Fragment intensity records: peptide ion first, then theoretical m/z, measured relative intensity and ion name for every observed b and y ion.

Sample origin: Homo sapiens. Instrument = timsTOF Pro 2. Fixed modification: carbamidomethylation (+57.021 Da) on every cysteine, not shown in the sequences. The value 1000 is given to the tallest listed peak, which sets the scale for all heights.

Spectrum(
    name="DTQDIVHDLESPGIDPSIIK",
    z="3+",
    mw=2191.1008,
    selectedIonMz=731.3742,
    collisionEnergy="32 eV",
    Mz=[460.167, 470.279, 513.795, 557.366, 573.251, 583.770, 627.286, 672.393, 760.901, 785.477, 809.379, 842.498, 910.421, 924.406, 924.491, 939.551, 988.520, 1026.583, 1037.490, 1166.532, 1253.564, 1350.617],
    I=[222, 828, 635, 547, 557, 700, 340, 601, 562, 502, 256, 1000, 44, 315, 749, 576, 399, 404, 419, 310, 44, 241],
    ion=["b4", "y9^2+", "y10^2+", "y5", "b5", "b10^2+", "b11^2+", "y6", "y14^2+", "y7", "b7", "y8", "b17^2+", "b8", "y17^2+", "y9", "y18^2+", "y10", "b9", "b10", "b11", "b12"]
)

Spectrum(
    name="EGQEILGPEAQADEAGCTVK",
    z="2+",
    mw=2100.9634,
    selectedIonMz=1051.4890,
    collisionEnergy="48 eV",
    Mz=[315.130, 557.257, 670.341, 727.362, 764.361, 824.415, 1078.483, 1375.616, 1432.637, 1545.721],
    I=[891, 570, 977, 453, 523, 1000, 492, 320, 500, 508],
    ion=["b3", "b5", "b6", "b7", "y7", "b8", "y10", "y13", "y14", "y15"]
)

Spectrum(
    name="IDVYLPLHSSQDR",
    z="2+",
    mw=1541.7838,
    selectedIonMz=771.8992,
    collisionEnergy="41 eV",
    Mz=[328.187, 491.250, 592.269, 604.334, 729.327, 842.411, 939.464, 1038.562, 1052.548, 1215.612, 1314.680, 1429.707],
    I=[1000, 955, 55, 332, 472, 628, 940, 271, 402, 307, 322, 302],
    ion=["b3", "b4", "y5", "b5", "y6", "y7", "y8", "b9", "y9", "y10", "y11", "y12"]
)

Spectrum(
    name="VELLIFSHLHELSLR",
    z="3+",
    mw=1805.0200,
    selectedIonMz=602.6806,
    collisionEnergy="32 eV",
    Mz=[342.202, 377.714, 488.319, 502.785, 546.301, 617.362, 619.836, 676.378, 732.920, 754.421, 789.462, 867.505, 1004.564, 1238.664],
    I=[936, 1000, 494, 727, 954, 651, 686, 599, 378, 913, 541, 541, 593, 372],
    ion=["b3", "y6^2+", "y4", "y8^2+", "y9^2+", "y5", "y10^2+", "y11^2+", "y12^2+", "y6", "y13^2+", "y7", "y8", "y10"]
)

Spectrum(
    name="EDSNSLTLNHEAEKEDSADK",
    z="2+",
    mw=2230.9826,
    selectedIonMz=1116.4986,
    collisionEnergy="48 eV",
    Mz=[535.236, 664.278, 747.316, 792.373, 860.400, 921.416, 992.453, 1240.544, 1258.555, 1311.581, 1372.598],
    I=[546, 723, 605, 798, 597, 1000, 580, 529, 782, 361, 832],
    ion=["y5", "y6", "b7", "y7", "b8", "y8", "y9", "b11", "y11", "b12", "y12"]
)

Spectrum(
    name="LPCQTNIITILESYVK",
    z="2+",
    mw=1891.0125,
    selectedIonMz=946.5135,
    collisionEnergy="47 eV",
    Mz=[496.277, 499.233, 625.319, 714.324, 738.403, 827.408, 851.487, 940.492, 952.535, 1041.540, 1065.619, 1292.746, 1393.794],
    I=[1000, 462, 503, 421, 634, 579, 607, 310, 731, 607, 331, 483, 234],
    ion=["y4", "b4", "y5", "b6", "y6", "b7", "y7", "b8", "y8", "b9", "y9", "y11", "y12"]
)

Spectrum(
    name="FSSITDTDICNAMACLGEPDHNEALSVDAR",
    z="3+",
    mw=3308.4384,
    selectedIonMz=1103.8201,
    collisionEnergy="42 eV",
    Mz=[246.156, 547.283, 660.367, 662.318, 726.839, 755.350, 867.373, 891.907, 974.490, 980.457, 992.946, 1028.465, 1085.486, 1111.549, 1140.488, 1165.502, 1222.044, 1330.081, 1438.118, 1494.660, 1509.693, 1538.176],
    I=[537, 640, 542, 683, 726, 1000, 549, 677, 238, 457, 677, 640, 591, 311, 152, 591, 708, 482, 713, 768, 323, 488],
    ion=["y2", "y5", "y6", "y12^2+", "y13^2+", "y14^2+", "b8", "y16^2+", "y9", "b9", "y18^2+", "y19^2+", "y20^2+", "y10", "b10", "y21^2+", "y22^2+", "y24^2+", "y26^2+", "y27^2+", "y14", "y28^2+"]
)

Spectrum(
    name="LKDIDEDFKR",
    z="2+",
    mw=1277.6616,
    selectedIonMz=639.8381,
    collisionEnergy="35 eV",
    Mz=[450.282, 565.309, 585.324, 694.352, 809.379, 922.463, 1037.490],
    I=[357, 648, 620, 938, 341, 1000, 598],
    ion=["y3", "y4", "b5", "y5", "y6", "y7", "y8"]
)

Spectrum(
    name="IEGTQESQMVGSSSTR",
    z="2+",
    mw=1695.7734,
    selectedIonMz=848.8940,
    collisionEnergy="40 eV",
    Mz=[243.134, 450.231, 529.262, 537.263, 594.284, 658.304, 693.353, 824.393, 873.395, 952.452, 1004.435, 1039.484, 1103.504, 1160.525, 1168.526, 1296.585, 1397.633],
    I=[433, 407, 285, 342, 1000, 232, 240, 308, 422, 179, 243, 388, 274, 38, 262, 388, 179],
    ion=["b2", "y4", "b5", "y5", "y6", "b6", "y7", "y8", "b8", "y9", "b9", "y10", "b10", "b11", "y11", "y12", "y13"]
)